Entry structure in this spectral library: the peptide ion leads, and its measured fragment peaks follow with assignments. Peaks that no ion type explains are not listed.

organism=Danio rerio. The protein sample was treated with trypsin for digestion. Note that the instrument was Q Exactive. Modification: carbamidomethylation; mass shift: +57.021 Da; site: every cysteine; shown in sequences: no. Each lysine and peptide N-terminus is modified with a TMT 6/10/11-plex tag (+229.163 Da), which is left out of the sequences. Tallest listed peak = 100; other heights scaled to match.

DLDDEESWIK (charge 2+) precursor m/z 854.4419
{230.170, 100} cleaved tag,{345.197, 45} b_1,{376.276, 82} y_1,{489.362, 34} y_2,{573.309, 30} b_3
{688.334, 39} b_4,{762.469, 14} y_4,{817.377, 14} b_5,{891.506, 11} y_5,{918.423, 14} a_6
{946.422, 34} b_6,{1015.452, 12} b_7-H2O,{1033.452, 32} b_7
Confidence: 0.99

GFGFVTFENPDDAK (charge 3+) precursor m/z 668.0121
{120.081, 100} imm(F),{221.129, 7} internal TF-CO,{230.170, 45} cleaved tag,{249.123, 7} internal TF,{277.118, 7} internal FE
{376.275, 27} y_1,{406.264, 5} a_2,{434.260, 5} b_2,{447.313, 40} y_2,{491.281, 38} b_3
{562.339, 30} y_3,{610.356, 34} a_4,{638.350, 85} b_4,{677.367, 26} y_4,{709.421, 6} a_5
{737.417, 36} b_5,{774.418, 31} y_5,{820.458, 24} b_6-H2O,{838.467, 23} b_6
Confidence: 0.99

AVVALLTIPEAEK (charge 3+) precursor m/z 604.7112
{230.170, 19} cleaved tag,{376.277, 47} y_1,{400.277, 14} b_2,{499.346, 46} b_3,{570.384, 100} b_4
{576.358, 18} y_3,{683.466, 60} b_5,{802.450, 50} y_5
Confidence: 0.99